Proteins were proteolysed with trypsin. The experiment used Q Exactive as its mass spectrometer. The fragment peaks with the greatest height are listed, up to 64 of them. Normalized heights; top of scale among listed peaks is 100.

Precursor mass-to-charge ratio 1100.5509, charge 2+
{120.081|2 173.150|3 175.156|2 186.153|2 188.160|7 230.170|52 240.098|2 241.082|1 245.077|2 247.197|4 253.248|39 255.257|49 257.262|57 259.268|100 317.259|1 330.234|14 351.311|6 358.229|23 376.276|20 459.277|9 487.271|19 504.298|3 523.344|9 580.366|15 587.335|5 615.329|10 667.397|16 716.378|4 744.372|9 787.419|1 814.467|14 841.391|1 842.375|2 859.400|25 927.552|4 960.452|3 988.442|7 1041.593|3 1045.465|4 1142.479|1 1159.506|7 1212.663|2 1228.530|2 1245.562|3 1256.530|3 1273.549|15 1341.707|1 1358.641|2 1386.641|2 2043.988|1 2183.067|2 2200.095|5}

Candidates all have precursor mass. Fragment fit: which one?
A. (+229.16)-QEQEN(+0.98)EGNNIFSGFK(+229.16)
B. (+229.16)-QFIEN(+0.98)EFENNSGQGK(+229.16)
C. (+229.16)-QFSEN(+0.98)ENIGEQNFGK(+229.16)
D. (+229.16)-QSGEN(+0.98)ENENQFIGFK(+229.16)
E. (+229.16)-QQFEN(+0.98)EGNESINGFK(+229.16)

The peptide is (+229.16)-QEQEN(+0.98)EGNNIFSGFK(+229.16) (A).

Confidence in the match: high, 99%
Annotation: 376.28 y1, 523.34 y2, 580.37 y3, 667.40 y4, 814.47 y5, 927.55 y6, 1041.59 y7, 1212.66 y9, 1341.71 y10, 358.23 b1, 487.27 b2, 615.33 b3, 744.37 b4, 859.40 b5, 988.44 b6, 1045.47 b7, 1159.51 b8, 1273.55 b9, 1386.64 b10, 841.39 b5-H2O, 842.38 b5-NH3, 1142.48 b8-NH3, 1256.53 b9-NH3, 330.23 a1, 459.28 a2, 587.34 a3, 716.38 a4, 960.45 a6, 1245.56 a9, 1358.64 a10, 2200.10 precursor, 245.08 internal EN(+0.98), 120.08 imm. F, 230.17 tag ion